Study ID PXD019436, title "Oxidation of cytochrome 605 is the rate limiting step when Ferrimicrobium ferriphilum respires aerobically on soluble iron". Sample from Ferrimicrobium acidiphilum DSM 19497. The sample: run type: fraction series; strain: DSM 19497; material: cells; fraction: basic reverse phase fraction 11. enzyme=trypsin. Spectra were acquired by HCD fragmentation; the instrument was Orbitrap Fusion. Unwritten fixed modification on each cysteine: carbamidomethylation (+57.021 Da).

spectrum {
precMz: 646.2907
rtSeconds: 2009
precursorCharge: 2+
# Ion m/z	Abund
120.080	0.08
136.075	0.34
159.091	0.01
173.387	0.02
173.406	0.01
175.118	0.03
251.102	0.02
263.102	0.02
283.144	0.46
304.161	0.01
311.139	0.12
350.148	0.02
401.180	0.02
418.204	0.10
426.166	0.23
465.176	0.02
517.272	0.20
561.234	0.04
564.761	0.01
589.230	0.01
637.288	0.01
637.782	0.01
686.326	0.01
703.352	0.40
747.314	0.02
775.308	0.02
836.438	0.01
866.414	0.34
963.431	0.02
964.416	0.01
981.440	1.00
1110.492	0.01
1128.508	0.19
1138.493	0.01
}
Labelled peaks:
y7	981.440
a2	283.144
y5	703.352
imm(Y)	136.075
y6	866.414
b3	426.166
y4	517.272
y8	1128.508
b2	311.139
y3	418.204
imm(F)	120.080
a4	561.234
y1	175.118
b5	775.308
y7-H2O	963.431
a5	747.314
internal FD	263.102
internal YW	350.148
y3-NH3	401.180
internal DYW	465.176
y2	304.161
y7-NH3	964.416
b4	589.230
imm(W)	159.091
prec-NH3^2+	637.782
y5-NH3	686.326
y8-H2O	1110.492
prec-H2O^2+	637.288
y8^2+	564.761
Putative IDs:
#1 YFDYWVNER	almost certain, 99%
Modified residues: none
Chemical formula: C62H78N14O17
Monoisotopic mass: 1290.5669 Da
Precursor mass error: -0.1 ppm
Cleavages seen: 8 of 8
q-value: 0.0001
Protein match: Glycine--tRNA ligase (glyQS, A0A0D8FUN0)
Taxon: Ferrimicrobium acidiphilum
Measured neutral mass: 1290.567 Da
Order not shown by the fragments: none